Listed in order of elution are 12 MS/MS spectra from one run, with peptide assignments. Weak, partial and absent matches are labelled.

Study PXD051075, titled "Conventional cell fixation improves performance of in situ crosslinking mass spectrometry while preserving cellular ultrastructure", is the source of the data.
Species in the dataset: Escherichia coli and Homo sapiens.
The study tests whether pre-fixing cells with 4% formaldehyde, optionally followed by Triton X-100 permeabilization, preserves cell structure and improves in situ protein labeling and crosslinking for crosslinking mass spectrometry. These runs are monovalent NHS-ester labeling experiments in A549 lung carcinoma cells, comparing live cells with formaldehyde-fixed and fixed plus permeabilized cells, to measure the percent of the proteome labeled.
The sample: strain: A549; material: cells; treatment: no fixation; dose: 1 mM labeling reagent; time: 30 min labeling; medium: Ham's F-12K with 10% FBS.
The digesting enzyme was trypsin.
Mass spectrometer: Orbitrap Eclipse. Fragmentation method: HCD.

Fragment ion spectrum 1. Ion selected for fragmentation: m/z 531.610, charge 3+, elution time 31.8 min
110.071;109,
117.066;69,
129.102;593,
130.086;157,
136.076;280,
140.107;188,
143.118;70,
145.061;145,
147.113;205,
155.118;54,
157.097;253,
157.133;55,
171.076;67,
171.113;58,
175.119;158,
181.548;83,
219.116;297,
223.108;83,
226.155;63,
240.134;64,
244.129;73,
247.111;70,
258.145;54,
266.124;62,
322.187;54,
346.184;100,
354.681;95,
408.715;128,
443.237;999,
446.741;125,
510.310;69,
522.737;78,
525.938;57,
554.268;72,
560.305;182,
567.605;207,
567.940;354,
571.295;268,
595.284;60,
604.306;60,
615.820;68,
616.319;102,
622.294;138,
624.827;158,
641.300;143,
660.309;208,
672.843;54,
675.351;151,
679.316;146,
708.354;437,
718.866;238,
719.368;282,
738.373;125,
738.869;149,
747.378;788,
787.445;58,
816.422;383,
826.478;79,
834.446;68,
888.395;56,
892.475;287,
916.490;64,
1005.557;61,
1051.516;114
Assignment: VGSTENIK(+56.03)HQPGGGR
P(correct): 0.90
What each peak is:
175.119  y1
346.184  y4
443.237  y5
571.295  y6
708.354  y7
354.681  y7^2
892.475  y8
446.741  y8^2
1005.557  y9
560.305  y10^2
624.827  y11^2
675.351  y12^2
718.866  y13^2
747.378  y14^2
157.097  b2
244.129  b3
554.268  y6-NH3
616.319  y11-NH3^2
738.373  y14-H2O^2
738.869  y14-NH3^2
129.102  a2
525.938  precursor-NH3^3
117.066  int. GS-CO
145.061  int. GS
266.124  int. HQ
322.187  int. K(+56.03)H
110.071  imm(H)
719.368  y13^2 isotope

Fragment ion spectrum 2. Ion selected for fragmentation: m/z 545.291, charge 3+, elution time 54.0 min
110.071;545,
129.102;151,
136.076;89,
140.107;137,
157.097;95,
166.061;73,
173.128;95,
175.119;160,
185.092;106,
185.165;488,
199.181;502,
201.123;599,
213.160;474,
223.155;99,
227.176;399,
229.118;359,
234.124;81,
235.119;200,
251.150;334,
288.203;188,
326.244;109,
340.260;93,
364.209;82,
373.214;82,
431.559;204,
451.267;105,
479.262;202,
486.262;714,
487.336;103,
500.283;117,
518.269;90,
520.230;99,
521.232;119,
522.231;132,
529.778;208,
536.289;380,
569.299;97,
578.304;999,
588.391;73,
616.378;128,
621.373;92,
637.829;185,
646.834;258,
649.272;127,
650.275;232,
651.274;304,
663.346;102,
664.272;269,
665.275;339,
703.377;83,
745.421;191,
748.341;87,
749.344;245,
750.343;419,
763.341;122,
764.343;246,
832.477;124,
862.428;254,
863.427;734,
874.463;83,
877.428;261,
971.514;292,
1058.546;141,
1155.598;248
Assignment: DLLHPSPEEEK(+56.03)RK
P(correct): 0.90
What each peak is:
487.336  y3
616.378  y4
745.421  y5
373.214  y5^2
874.463  y6
971.514  y7
486.262  y7^2
1058.546  y8
529.778  y8^2
1155.598  y9
578.304  y9^2
646.834  y10^2
431.559  y10^3
703.377  y11^2
229.118  b2
479.262  b4
663.346  b6
129.102  y1-H2O
364.209  y5-H2O^2
569.299  y9-H2O^2
637.829  y10-H2O^2
201.123  a2
451.267  a4
110.071  imm(H)

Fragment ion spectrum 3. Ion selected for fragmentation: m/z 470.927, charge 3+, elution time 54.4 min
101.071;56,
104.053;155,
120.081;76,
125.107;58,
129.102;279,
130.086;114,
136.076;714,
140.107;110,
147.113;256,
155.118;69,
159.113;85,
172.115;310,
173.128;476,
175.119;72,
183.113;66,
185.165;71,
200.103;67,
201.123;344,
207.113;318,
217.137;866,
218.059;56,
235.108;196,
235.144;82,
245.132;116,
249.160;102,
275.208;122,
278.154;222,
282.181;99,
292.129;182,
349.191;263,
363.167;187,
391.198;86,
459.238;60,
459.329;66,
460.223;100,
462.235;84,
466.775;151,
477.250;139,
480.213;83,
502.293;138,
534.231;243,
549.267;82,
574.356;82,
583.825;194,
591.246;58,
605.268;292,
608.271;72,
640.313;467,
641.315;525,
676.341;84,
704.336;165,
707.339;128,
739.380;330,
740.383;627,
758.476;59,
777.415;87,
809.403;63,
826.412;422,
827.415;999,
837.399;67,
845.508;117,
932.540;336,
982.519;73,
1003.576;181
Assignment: MIYASSK(+56.03)DAIKK
P(correct): 0.90
What each peak is:
147.113  y1
275.208  y2
459.329  y4
574.356  y5
758.476  y6
845.508  y7
932.540  y8
466.775  y8^2
1003.576  y9
502.293  y9^2
583.825  y10^2
245.132  b2
129.102  y1-H2O
130.086  y1-NH3
217.137  a2
104.053  imm(M)
136.076  imm(Y)

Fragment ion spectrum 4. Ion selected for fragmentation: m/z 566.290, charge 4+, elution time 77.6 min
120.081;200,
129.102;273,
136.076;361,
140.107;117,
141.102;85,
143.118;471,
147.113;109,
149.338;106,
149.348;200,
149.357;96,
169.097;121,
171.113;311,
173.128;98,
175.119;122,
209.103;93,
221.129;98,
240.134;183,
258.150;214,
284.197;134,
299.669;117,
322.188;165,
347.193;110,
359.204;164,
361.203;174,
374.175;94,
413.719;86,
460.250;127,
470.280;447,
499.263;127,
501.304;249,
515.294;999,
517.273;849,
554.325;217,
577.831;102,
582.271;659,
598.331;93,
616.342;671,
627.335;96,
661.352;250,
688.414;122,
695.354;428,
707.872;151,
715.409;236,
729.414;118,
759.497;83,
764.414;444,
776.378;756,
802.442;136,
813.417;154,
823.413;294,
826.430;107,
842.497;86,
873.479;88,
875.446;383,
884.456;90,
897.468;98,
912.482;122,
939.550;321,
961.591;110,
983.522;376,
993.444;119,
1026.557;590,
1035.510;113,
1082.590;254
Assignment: MPSFGVSAPGKSIEASVDVSAPK selected as M+1
P(correct): 0.80
What each peak is:
147.113  y1
501.304  y5
616.342  y6
715.409  y7
802.442  y8
873.479  y9
823.413  b17^2
129.102  y1-H2O
598.331  y6-H2O
299.669  y6-H2O^2
813.417  y17-NH3^2
120.081  imm(F)

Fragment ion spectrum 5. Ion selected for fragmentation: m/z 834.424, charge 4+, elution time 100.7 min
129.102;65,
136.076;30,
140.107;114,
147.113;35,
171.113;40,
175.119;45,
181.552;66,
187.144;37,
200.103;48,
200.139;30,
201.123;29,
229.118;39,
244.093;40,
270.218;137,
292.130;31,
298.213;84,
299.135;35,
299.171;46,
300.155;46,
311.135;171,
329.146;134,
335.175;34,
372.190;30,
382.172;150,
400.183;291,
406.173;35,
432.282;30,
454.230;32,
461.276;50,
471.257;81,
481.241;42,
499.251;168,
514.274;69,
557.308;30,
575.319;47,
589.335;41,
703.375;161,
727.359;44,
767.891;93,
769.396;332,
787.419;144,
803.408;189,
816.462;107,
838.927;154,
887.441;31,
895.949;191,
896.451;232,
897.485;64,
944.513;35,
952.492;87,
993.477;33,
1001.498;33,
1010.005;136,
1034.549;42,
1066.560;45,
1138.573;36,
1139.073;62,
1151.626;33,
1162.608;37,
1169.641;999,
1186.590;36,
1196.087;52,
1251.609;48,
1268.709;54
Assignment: K(+56.03)IYQNIQDGSLDLNAAESGVQHKPSAPQGGR
P(correct): 0.85
What each peak is:
175.119  y1
514.274  y5
769.396  y8
897.485  y9
1034.549  y10
1162.608  y11
767.891  y15^2
803.408  y16^2
838.927  y17^2
895.949  y18^2
952.492  y19^2
1010.005  y20^2
1138.573  y23^2
1196.087  y24^2
298.213  b2
461.276  b3
589.335  b4
703.375  b5
816.462  b6
944.513  b7
887.441  y18-NH3^2
1001.498  y20-NH3^2
1251.609  y25-NH3^2
270.218  a2
299.171  int. LNA
372.190  int. SGVQ
406.173  int. YQN
481.241  int. PSAPQ
136.076  imm(Y)
896.451  y18^2 isotope
1139.073  y23^2 isotope

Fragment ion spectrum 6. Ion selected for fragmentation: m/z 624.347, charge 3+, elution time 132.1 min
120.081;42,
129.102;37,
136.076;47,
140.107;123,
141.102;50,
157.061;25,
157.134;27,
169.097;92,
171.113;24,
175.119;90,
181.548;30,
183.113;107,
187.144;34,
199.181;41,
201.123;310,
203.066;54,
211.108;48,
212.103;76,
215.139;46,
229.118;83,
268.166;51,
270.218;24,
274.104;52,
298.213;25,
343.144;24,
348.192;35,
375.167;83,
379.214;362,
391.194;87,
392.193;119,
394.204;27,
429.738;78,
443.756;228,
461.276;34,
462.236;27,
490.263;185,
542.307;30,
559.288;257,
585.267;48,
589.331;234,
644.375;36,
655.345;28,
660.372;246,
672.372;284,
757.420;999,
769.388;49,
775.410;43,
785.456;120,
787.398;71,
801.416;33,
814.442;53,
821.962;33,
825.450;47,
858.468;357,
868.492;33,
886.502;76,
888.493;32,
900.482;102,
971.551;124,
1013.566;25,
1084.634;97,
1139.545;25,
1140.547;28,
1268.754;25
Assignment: EVPNYK(+56.03)LITPAVVSER
P(correct): 0.90
What each peak is:
175.119  y1
391.194  y3
490.263  y4
589.331  y5
660.372  y6
757.420  y7
379.214  y7^2
858.468  y8
429.738  y8^2
971.551  y9
1084.634  y10
1268.754  y11
821.962  y14^2
229.118  b2
787.398  b6
394.204  b6^2
900.482  b7
1013.566  b8
211.108  b2-H2O
585.267  b5-H2O
769.388  b6-H2O
201.123  a2
141.102  int. PA-CO
169.097  int. PA
171.113  int. AV
187.144  int. IT-CO
212.103  int. PN
215.139  int. IT
268.166  int. PAV
270.218  int. K(+56.03)L-CO
298.213  int. K(+56.03)L
348.192  int. YK(+56.03)
375.167  int. PNY
461.276  int. YK(+56.03)L
462.236  int. NYK(+56.03)
559.288  int. PNYK(+56.03)
672.372  int. PNYK(+56.03)L
785.456  int. PNYK(+56.03)LI
136.076  imm(Y)

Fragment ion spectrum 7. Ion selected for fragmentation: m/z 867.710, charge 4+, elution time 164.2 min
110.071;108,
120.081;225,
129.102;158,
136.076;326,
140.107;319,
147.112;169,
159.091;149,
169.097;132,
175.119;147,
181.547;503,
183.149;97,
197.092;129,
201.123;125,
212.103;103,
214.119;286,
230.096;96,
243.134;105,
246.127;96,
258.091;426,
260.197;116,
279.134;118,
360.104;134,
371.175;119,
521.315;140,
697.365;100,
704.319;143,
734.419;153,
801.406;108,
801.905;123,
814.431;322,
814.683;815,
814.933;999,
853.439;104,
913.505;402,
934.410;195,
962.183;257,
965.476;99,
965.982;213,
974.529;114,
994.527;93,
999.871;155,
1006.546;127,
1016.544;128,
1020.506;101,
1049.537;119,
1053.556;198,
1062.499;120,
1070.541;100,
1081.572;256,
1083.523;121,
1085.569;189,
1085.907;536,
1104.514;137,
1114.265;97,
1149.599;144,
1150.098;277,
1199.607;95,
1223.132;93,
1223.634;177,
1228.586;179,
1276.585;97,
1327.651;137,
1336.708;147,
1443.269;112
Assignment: VNPC(+57.02)IGGVILFHETLYQK(+56.03)ADDGRPFPQVIK
P(correct): 0.30
What each peak is:
147.112  y1
260.197  y2
521.315  y9^2
1016.544  y17^2
1149.599  y19^2
1223.132  y20^2
962.183  y25^3
999.871  y26^3
1085.569  y28^3
814.431  y28^4
214.119  b2
129.102  y1-H2O
197.092  b2-NH3
1006.546  b10-NH3
371.175  int. PC(+57.02)I
110.071  imm(H)
120.081  imm(F)
136.076  imm(Y)
814.683  y28^4 isotope
814.933  y28^4 2nd isotope
1085.907  y28^3 isotope
1150.098  y19^2 isotope
1223.634  y20^2 isotope

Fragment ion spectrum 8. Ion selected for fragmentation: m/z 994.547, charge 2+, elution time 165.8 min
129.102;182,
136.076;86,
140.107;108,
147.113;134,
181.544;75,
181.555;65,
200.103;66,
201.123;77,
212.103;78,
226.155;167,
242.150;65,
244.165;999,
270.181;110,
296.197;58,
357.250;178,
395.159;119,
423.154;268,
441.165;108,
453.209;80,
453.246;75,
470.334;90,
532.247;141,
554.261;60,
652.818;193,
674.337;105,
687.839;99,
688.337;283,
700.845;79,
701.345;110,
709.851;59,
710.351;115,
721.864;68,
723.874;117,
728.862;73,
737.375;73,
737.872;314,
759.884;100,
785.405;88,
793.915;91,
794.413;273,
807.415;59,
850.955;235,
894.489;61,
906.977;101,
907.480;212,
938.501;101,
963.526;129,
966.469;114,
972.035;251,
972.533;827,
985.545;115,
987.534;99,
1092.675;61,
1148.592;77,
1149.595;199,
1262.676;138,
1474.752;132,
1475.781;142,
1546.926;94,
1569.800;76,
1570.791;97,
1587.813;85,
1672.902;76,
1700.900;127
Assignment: LQAVTDDHIRMHK(+56.03)VLR
P(correct): 0.30
What each peak is:
1475.781  y11
242.150  b2
1149.595  b10
1700.900  b14
850.955  b14^2
907.480  b15^2
700.845  b12-NH3^2
985.545  precursor-H2O^2
701.345  b12-NH3^2 isotope

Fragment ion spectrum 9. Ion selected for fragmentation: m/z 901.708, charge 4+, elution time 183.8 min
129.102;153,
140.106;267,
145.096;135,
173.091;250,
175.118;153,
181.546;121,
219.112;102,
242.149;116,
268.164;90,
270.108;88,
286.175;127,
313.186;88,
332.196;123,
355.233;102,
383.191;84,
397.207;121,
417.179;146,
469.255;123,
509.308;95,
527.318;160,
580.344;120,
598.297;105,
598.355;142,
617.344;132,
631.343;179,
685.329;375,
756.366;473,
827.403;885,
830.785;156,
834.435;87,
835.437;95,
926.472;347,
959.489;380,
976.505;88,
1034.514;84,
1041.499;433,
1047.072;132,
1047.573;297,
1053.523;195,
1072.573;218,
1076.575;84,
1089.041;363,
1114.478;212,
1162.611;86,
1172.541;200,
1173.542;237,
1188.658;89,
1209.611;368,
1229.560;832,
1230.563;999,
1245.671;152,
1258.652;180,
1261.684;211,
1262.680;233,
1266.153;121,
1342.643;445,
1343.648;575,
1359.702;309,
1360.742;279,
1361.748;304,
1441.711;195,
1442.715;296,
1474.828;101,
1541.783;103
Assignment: ITFHGEGDQEPGLEPGDIIIVLDQK(+57.02)DHAVFTR
P(correct): 0.20
Alternative assignments: ITFHGEGDQEPGLEPGDIIIVLDQKDH(+57.02)AVFTR - 0.05
The doubt is over which residue is modified.
What each peak is, taking the likeliest candidate:
175.118  y1
1047.573  y18^2
1245.671  y22^2
830.785  y22^3
685.329  b6
1114.478  b10

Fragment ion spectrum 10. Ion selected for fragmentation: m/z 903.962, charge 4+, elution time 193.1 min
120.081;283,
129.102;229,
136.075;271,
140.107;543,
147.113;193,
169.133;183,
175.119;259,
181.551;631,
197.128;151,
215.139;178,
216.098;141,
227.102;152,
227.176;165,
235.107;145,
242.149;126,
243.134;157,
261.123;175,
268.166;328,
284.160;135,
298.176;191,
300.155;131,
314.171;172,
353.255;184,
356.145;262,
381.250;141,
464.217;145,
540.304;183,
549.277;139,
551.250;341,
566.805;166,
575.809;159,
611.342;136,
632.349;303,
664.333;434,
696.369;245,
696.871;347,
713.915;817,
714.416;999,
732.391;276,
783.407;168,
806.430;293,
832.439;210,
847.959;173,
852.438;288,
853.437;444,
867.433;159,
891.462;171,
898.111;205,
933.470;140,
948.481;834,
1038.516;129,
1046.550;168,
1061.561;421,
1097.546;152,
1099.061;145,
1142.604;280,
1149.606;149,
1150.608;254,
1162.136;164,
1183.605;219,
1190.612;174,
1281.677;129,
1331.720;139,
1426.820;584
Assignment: QSKPVTTPEEIAQVATISAN(+0.98)GDK(+56.03)EIGNIISDAMK
P(correct): 0.35
What each peak is:
147.113  y1
464.217  y4
551.250  y5
664.333  y6
891.462  y8
948.481  y9
1061.561  y10
1190.612  y11
216.098  b2
1097.546  b10
549.277  b10^2
1281.677  b12
129.102  y1-H2O
261.123  y2-NH3
298.176  int. PVT
300.155  int. TTP
314.171  int. EIA
356.145  int. PEE

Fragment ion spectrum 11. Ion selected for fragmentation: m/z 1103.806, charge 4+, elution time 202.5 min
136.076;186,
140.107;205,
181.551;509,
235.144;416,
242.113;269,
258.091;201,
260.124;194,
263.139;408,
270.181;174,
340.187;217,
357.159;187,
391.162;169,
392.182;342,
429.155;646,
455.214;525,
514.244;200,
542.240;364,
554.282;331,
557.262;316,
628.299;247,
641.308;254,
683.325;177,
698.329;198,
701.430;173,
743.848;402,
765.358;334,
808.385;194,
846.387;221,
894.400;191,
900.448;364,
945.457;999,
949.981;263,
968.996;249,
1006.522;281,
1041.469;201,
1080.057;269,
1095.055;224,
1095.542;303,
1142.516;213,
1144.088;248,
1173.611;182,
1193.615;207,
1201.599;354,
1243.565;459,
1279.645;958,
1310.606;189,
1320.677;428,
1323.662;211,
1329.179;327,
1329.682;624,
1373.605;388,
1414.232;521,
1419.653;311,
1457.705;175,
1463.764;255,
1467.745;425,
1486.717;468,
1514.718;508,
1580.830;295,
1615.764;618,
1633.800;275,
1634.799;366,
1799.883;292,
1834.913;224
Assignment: YVEPIEDVPC(+57.02)GNIVGLVGVDQFLVK(+56.03)TGTITTFEHAHNMR
P(correct): 0.90
What each peak is:
557.262  y4
628.299  y5
765.358  y6
894.400  y7
1041.469  y8
1142.516  y9
1243.565  y10
1457.705  y12
1514.718  y13
1615.764  y14
808.385  y14^2
1799.883  y15
900.448  y15^2
949.981  y16^2
1006.522  y17^2
1080.057  y18^2
1144.088  y19^2
1201.599  y20^2
1279.645  y22^2
1329.179  y23^2
1414.232  y25^2
1463.764  y26^2
263.139  b2
392.182  b3
846.387  b7
945.457  b8
1373.605  b12
1320.677  y23-NH3^2
235.144  a2
242.113  int. TGT-H2O
258.091  int. PC(+57.02)
260.124  int. TGT
270.181  int. IVG
340.187  int. EPI
357.159  int. VPC(+57.02)
391.162  int. DQF
429.155  int. PC(+57.02)GN
455.214  int. PIED
542.240  int. PC(+57.02)GNI
554.282  int. PIEDV
641.308  int. PC(+57.02)GNIV
136.076  imm(Y)
1329.682  y23^2 isotope

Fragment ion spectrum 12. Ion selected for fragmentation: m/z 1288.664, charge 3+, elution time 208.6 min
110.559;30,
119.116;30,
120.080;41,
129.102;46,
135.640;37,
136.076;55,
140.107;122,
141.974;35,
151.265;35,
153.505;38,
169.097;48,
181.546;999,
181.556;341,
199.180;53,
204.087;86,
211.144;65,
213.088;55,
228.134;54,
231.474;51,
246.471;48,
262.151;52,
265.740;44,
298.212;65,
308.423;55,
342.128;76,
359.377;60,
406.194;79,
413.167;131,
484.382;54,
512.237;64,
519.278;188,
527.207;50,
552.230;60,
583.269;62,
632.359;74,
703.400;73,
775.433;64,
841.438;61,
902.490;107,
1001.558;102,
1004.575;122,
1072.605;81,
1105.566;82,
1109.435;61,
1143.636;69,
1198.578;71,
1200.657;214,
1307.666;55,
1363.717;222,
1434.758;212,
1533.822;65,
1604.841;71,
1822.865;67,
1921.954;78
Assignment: LLQDFFN(+0.98)GK(+56.03)ELNKSINPDEAVAYGAAVQAAILSGDK
P(correct): 0.20
Alternative assignments: LLQDFFNGK(+56.03)ELNKSINPDEAVAYGAAVQAAILSGDK selected as M+1 - 0.05
Deamidation and a 13C precursor both add about 1 Da.
What each peak is, taking the likeliest candidate:
406.194  y4
519.278  y5
632.359  y6
703.400  y7
902.490  y9
1001.558  y10
1072.605  y11
1143.636  y12
1200.657  y13
1363.717  y14
1434.758  y15
1533.822  y16
1604.841  b13
129.102  y1-H2O
199.180  a2
298.212  int. AIL
342.128  int. PDE
413.167  int. PDEA
512.237  int. PDEAV
583.269  int. PDEAVA
120.080  imm(F)
136.076  imm(Y)